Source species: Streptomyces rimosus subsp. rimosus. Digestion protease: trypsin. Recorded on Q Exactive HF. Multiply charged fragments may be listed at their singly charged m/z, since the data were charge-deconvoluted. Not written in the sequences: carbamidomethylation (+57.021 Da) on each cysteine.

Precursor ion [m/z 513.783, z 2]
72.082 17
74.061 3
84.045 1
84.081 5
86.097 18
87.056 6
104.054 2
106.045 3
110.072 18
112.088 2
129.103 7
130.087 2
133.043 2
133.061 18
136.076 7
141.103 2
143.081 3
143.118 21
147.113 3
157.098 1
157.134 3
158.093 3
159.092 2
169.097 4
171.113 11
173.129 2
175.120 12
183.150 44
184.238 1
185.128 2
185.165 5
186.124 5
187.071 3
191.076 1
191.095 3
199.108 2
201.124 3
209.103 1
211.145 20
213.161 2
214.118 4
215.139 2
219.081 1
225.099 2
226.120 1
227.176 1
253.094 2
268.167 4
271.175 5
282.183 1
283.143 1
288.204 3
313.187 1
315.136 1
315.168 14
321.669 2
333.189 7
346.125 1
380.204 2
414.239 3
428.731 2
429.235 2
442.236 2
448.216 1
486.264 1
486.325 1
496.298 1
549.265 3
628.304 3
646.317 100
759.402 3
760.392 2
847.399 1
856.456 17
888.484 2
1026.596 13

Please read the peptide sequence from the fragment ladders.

Precursor at m/z 513.783 and 2+, hence neutral mass 1025.551 Da.

y ladder (C-terminus first), start = water + proton (19.018):
y1 175.120: +156.102 = R
y3 333.189: +158.069 = tentatively A + S, or G + T, order unknown
y4 448.216: +115.027 = D
y5 549.265: +101.049 = T
y6 646.317: +97.052 = P
y7 759.402: +113.085 = L/I
y8 856.456: +97.054 = P
Going from the last y ion to the whole peptide (MH+): 170.10 = tentatively A + V, or G + L/I, order unknown

Reading the b ions from the N-terminus, with a proton (1.007) as the start:
b2 171.113: +170.106 = tentatively A + V, or G + L/I, order unknown
b3 268.167: +97.054 = P

Together the steps give [170.106]PLPTD[158.069]R, with each open stretch written as its mass. Any L could be I.

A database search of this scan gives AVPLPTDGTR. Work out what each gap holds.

AV accounts for the 170.106 gap (calc. 170.106).
GT accounts for the 158.069 gap (calc. 158.069).
The peptide's calculated mass is 1025.551 Da.

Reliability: firm, 99%
Peak assignments: 72.08 [immonium V] | 74.06 [immonium T] | 86.10 [immonium L/I] | 112.09 [immonium R-NH3] | 143.12 [a2] | 158.09 [y1-NH3] | 171.11 [b2] | 175.12 [y1] | 183.15 [int PL-CO] | 199.11 [int PT] | 211.15 [int PL] | 268.17 [b3] | 333.19 [y3] | 380.20 [y7++] | 428.73 [y8++] | 448.22 [y4] | 549.27 [y5] | 628.30 [y6-H2O] | 646.32 [y6] | 759.40 [y7] | 856.46 [y8]